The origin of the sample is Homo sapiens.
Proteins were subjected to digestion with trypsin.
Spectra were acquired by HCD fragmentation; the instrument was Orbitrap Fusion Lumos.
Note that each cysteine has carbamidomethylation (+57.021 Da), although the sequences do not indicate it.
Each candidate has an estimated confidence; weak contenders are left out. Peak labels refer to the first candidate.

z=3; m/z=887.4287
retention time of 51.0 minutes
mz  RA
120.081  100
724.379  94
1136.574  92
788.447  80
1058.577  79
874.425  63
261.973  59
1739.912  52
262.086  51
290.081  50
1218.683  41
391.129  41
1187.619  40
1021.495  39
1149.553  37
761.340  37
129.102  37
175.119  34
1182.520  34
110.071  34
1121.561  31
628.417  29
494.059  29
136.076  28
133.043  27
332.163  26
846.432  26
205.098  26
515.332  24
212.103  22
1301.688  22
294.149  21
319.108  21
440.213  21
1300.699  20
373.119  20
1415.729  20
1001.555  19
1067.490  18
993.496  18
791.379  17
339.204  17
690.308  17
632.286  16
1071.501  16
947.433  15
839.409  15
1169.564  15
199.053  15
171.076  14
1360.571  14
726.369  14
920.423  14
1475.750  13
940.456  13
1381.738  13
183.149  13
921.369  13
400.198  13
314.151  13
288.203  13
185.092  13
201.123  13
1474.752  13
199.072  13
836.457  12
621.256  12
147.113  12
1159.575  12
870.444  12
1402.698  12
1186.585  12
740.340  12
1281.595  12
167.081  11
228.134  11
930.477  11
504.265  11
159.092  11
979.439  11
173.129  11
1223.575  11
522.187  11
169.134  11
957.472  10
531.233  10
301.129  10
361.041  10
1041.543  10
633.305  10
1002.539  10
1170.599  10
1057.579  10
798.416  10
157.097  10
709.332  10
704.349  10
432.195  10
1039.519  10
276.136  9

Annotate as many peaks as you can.
y1 +R 175.119; y2 +L 288.203; y4 +NI 515.332; y5 +L 628.417; y6 +C 788.447; y8 +NV 1001.555; y9 +G 1058.577; y10 +E 1187.619; y11 +L 1300.699; y12 +D 1415.729; y15 +PNI 1739.912; b2 +CE 290.081; b3 +T 391.129; b7 921.369; b11 1360.571; y9-NH3 1041.543; y10-NH3 1170.599; y16-NH3++ 930.477; b3-H2O 373.119; a1 133.043; a2 262.086; int TMV-H2O 314.151; int TMV 332.163; int VYH 400.198; int PNID 440.213; Imm-H 110.071; Imm-Y 136.076

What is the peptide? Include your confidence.
  CETMVYHPNIDLEGNVCLNILR	99%
Likely also present: FRCPEALFQPSFLGMESCGIHETTFNSIM[Oxidation]K (4+, m/z 888.42): y1 147.113; y2 294.149; b5 690.308; b6 761.340; b7 874.425; y8 957.472; b8 1021.495; b9 1149.553; y10 1223.575